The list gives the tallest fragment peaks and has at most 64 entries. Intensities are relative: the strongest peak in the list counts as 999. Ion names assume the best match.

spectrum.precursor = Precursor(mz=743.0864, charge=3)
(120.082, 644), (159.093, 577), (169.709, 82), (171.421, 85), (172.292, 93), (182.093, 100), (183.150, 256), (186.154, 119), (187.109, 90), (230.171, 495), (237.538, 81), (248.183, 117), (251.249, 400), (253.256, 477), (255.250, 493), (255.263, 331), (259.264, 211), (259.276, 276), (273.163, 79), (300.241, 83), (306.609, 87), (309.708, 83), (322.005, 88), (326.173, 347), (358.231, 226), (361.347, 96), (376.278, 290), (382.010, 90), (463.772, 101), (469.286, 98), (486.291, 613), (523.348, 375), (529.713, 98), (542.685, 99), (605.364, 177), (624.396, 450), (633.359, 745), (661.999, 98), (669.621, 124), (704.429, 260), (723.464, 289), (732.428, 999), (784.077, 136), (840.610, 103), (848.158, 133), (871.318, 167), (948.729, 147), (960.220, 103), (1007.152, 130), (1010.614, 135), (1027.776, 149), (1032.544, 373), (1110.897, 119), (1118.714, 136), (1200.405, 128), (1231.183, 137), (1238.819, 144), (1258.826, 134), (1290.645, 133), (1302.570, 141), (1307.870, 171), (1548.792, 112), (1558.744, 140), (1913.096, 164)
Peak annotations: 376.278 (y1 +K[+229.1629]); 523.348 (y2 +F); 624.396 (y3 +T); 723.464 (y4 +V); 358.231 (b1 +[+229.1629]-Q); 486.291 (b2 +Q); 633.359 (b3 +F); 732.428 (b4 +V); 1032.544 (b6 +WN); 605.364 (a3); 704.429 (a4); 326.173 (int(PLD)); 120.082 (imm F); 159.093 (imm W); 230.171 (tag ion)
Candidate sequences:
  [+229.1629]-QQFVWNFPLDVTFK[+229.1629] (confidence 99%)
Mods: a TMT 6/10/11-plex tag on the N-terminus and a TMT 6/10/11-plex tag on K14; Chemical formula: C103[13C]8H161N21[15N]2O25; Calculated monoisotopic mass: 2226.2243 Da; Bond coverage: 9 of 13; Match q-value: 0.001; Protein match: B9 domain-containing protein 1 (MGAL_10B041499, A0A8B6D4G3); Protein's organism: Mytilus galloprovincialis; Measured neutral mass: 2226.237 Da

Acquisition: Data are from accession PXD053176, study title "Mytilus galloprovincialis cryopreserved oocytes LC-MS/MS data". organism=Mytilus galloprovincialis. Experimental condition: material: oocytes; multiplexed conditions: seawater control, DMSO 1.5 M, ethylene glycol 1.5 M, each cryoprotectant with flash freezing or monitored slow freezing; fraction: 8. The proteins had been digested by trypsin. Spectra from LTQ Orbitrap Elite.